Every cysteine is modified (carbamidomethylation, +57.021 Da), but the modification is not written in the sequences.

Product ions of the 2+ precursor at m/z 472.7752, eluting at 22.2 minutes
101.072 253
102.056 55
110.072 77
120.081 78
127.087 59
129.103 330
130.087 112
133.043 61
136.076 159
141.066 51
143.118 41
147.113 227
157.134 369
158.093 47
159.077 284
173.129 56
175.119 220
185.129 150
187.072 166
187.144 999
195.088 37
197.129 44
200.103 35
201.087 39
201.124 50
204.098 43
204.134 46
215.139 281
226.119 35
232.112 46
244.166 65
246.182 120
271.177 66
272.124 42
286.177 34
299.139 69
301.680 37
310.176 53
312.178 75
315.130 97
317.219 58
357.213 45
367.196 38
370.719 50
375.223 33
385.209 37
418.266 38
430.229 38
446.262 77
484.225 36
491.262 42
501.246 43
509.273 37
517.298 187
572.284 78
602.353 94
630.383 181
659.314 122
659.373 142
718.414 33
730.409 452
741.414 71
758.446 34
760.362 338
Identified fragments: 129.103 = y1-18, 130.087 = y1-17, 147.113 = y1, 187.144 = a2, 197.129 = b2-18, 204.134 = y2, 215.139 = b2, 226.119 = internal AGP, 286.177 = b3, 301.680 = y6^2, 317.219 = y3, 418.266 = y4, 509.273 = b6-18, 602.353 = y6, 659.373 = y7, 730.409 = y8, 741.414 = b8
What it could be:
1. TLAGPSTLGK	high
Formula: C41H73N11O14; Monoisotopic mass: 943.5338 Da; Precursor error: +2.1 ppm; Matched intensity: 41%; Bond coverage: 7 of 9; Protein match: PC3-like endoprotease variant B (LOC116304938, A0A6P8ITN1); Neutral mass: 943.536 Da; Cleavage: one end was not made by the enzyme

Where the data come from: In terms of species, the sample is from Actinia fragacea. Experimental condition: extract: SDT buffer protein extract, trypsin digest. Proteolysis was carried out with trypsin. Instrument: Q Exactive HF; fragmentation: HCD.